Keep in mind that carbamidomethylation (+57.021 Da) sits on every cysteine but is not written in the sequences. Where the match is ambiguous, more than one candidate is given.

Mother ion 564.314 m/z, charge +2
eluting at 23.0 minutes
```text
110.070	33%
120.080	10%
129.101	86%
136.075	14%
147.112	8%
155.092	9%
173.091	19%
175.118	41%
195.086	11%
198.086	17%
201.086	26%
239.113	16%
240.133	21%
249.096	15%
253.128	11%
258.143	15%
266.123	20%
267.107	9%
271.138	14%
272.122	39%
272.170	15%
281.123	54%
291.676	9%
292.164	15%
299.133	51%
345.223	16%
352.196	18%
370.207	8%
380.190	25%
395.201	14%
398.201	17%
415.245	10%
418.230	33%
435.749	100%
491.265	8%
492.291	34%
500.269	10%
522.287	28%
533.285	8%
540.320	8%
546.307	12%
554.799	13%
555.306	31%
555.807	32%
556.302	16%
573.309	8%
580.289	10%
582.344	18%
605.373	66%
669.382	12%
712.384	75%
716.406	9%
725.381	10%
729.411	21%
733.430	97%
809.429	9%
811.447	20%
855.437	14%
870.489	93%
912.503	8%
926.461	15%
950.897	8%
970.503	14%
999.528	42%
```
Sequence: KEHQIFGIR, probability 99%
Mods: none
Chemical formula: C51H82N16O13
Calculated monoisotopic mass: 1126.6247 Da
Intensity explained: 47%
Source protein: RNA methyltransferase, TrmH family, group 3 (Fjoh_0406, A5FMX4)
Position in protein: 3-11
Termini: one end was not made by the enzyme
Residues whose order the peaks leave open: G7-I8
Fragment annotation: 110.070 imm. H; 120.080 imm. F; 175.118 y1; 239.113 EH-CO internal; 240.133 b2-H2O; 249.096 EH-H2O internal; 253.128 b4-H2O++; 258.143 b2; 266.123 HQ internal; 267.107 EH internal; 345.223 y3; 395.201 b3; 435.749 y7++; 491.265 y8-H2O++; 492.291 y4; 500.269 y8++; 555.306 p-H2O++; 555.807 p-NH3++; 605.373 y5; 716.406 y6-NH3; 733.430 y6; 870.489 y7; 999.528 y8

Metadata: The specimen is from Flavobacterium johnsoniae UW101. The sample: strain: UW101; material: soluble fraction; extract: SDS-PAGE gel bands, trypsin digest. Proteins were subjected to digestion with trypsin. Mass spectrometer used: Orbitrap Fusion Lumos.